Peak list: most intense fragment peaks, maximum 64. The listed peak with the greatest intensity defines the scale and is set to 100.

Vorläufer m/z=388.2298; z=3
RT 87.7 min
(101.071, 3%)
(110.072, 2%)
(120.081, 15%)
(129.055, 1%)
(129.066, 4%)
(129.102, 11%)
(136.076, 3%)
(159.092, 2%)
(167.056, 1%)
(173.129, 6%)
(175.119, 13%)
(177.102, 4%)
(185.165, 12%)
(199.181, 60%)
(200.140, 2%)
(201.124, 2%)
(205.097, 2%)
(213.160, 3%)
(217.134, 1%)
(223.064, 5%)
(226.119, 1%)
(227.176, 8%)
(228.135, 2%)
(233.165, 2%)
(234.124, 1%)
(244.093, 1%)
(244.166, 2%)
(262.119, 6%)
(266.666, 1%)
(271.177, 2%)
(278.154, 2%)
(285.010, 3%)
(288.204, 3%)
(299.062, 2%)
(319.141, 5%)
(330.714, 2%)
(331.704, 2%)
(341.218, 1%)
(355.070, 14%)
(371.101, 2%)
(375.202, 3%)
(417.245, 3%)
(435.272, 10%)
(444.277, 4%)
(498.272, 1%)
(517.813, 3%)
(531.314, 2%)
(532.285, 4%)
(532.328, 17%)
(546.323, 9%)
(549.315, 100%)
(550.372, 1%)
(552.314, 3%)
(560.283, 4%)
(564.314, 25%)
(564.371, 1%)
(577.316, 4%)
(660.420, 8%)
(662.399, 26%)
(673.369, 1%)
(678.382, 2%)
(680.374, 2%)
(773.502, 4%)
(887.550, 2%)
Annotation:
- 175.12: y1 +R
- 435.27: y3 +LF
- 532.33: y4 +P
- 266.67: y4^2
- 660.42: y5 +K
- 330.71: y5^2
- 773.50: y6 +I
- 887.55: y7 +N
- 444.28: y7^2
- 517.81: y8^2 +F
- 546.32: y9^2 +G
- 129.07: b2 +AG
- 101.07: a2
- 319.14: int GFN
- 375.20: int FNI
- 120.08: immonium F
Peptide candidates: {"AGFNIKPLFR": 0.95}
Theoretical neutral mass: 1161.6659 Da | Precursor error: +1.5 ppm | Cleavages seen: 8 of 9 | Measured neutral mass: 1161.668 Da | Residues whose order the peaks leave open: L8-F9

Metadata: Experimental condition: organism: Phelipanche ramosa; material: seeds. The proteins were cleaved with trypsin. MS2 spectra: HCD, acquired on Orbitrap Exploris 240.